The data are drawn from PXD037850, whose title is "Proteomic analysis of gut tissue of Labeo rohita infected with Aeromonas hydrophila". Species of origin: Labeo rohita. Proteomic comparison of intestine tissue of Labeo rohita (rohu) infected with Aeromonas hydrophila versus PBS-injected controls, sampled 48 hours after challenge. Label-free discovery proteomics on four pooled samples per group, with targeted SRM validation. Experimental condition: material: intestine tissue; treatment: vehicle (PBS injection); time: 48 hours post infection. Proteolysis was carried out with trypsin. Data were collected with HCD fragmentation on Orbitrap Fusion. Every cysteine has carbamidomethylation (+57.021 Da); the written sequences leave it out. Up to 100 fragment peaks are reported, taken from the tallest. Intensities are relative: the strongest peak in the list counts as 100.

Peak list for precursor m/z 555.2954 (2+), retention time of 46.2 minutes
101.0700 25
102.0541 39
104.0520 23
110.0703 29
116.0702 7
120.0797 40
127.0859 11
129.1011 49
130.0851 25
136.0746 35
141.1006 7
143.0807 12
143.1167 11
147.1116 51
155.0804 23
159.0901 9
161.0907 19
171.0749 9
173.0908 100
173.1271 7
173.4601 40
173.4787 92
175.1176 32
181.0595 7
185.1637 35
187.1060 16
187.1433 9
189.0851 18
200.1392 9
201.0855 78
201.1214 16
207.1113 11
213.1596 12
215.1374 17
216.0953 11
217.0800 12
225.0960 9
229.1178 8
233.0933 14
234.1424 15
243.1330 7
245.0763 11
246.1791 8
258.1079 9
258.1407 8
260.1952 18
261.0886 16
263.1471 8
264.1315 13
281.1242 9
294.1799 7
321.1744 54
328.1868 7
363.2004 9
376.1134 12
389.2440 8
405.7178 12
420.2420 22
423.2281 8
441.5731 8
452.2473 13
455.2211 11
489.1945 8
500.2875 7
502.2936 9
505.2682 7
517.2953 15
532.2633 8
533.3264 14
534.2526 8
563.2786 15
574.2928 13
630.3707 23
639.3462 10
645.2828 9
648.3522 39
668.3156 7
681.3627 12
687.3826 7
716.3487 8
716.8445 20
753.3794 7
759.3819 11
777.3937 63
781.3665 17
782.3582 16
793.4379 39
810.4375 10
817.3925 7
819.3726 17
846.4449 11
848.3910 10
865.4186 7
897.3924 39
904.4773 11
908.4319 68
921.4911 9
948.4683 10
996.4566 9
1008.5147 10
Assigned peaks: 147.11: y1; 260.20: y2; 389.24: y3; 517.30: y4; 630.37: y5; 793.44: y6; 921.49: y7; 1008.51: y8; 189.09: b2; 129.10: y1-H2O; 130.09: y1-NH3; 904.48: y7-NH3; 452.25: y7-H2O^2; 171.07: b2-H2O; 161.09: a2; 101.07: imm Q; 102.05: imm E; 136.07: imm Y
Peptide: TSQYLQELK
Confidence in the match: almost certain
Chemical formula: C49H80N12O17
Calculated monoisotopic mass: 1108.5764 Da
Share of listed intensity explained: 22%
Bond coverage: 8 of 8
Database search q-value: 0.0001
Apparently also in the isolation window: AEMEDLVSSK/2 at m/z 554.76, with 201.09: b2; 234.14: y2; 321.17: y3; 420.24: y4; 533.33: y5; 648.35: y6; 777.39: y7; 908.43: y8